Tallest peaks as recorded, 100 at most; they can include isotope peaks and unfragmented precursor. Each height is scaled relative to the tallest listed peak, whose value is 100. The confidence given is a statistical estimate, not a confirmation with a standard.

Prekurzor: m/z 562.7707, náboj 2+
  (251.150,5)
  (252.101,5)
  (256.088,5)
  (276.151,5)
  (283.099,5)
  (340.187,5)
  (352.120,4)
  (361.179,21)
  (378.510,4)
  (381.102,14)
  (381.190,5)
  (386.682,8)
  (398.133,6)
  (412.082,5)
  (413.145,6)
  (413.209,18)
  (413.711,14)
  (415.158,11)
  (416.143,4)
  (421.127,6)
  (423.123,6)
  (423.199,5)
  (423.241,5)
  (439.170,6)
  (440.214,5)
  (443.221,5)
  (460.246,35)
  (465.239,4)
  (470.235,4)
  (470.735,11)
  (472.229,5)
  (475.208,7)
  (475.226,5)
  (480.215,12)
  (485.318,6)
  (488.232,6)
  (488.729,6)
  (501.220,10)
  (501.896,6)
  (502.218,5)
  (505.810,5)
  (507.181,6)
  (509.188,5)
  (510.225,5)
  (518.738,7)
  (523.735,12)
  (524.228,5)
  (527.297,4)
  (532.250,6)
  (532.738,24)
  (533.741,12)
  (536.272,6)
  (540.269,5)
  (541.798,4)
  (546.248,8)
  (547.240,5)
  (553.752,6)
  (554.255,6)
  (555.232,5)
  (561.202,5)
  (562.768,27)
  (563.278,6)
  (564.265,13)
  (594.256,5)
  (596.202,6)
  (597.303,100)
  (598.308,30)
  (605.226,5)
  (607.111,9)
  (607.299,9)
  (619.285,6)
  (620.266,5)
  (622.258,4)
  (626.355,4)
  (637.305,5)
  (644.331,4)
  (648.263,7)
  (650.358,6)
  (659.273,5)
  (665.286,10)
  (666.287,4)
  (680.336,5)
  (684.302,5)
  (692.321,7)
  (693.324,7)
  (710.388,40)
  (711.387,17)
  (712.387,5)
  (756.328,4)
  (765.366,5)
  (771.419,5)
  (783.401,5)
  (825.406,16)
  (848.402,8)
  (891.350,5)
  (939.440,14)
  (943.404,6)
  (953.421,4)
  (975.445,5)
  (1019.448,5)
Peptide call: ANNDIHVADR (0.99)
PTMs: none
Calculated monoisotopic mass: 1123.5370 Da
Share of listed intensity explained: 47%
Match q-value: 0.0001
Residues whose order the peaks leave open: A1-N2, A8-R10
Peak labels: [(283.099, "b3-NH3"), (361.179, "y3"), (398.133, "b4-NH3"), (413.209, "y7(2+)"), (413.711, "y7(2+) 13C"), (415.158, "b4"), (443.221, "y4-NH3"), (460.246, "y4"), (465.239, "int(DIHV)"), (470.235, "y8(2+)"), (480.215, "int(NDIH)"), (510.225, "b5-H2O"), (518.738, "y9-NH3(2+)"), (554.255, "parent-NH3(2+)"), (562.768, "parent(2+)"), (597.303, "y5"), (598.308, "y5 13C"), (648.263, "b6-NH3"), (665.286, "b6"), (666.287, "b6 13C"), (710.388, "y6"), (711.387, "y6 13C"), (712.387, "y6 13C2"), (825.406, "y7"), (939.440, "y8")]

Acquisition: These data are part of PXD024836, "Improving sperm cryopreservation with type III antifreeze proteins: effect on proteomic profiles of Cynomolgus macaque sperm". Conditions of this sample: organism: Macaca fascicularis; material: sperm. Peptides were generated by digestion with trypsin. The mass spectrometer was timsTOF Pro.